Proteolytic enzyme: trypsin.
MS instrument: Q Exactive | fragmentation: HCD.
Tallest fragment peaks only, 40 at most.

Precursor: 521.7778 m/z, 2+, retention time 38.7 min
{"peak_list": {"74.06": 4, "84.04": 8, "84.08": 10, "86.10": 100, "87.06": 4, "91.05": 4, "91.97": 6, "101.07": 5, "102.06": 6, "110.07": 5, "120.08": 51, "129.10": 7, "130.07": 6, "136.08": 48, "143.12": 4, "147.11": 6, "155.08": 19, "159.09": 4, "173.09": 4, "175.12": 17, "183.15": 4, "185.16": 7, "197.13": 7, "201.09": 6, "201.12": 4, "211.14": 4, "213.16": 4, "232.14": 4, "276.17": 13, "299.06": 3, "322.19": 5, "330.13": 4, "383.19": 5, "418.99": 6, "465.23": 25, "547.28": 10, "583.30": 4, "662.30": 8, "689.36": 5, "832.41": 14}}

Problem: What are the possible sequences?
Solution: IPGIDWWR
Certainty: high
Could also be: none close

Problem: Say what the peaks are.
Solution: imm L/I at 86.10; int PG at 155.08; imm W at 159.09; y1 at 175.12; a2 at 183.15; b2 at 211.14; int PGID at 383.19; y7^2 at 465.23; y3 at 547.28; y4 at 662.30; y6 at 832.41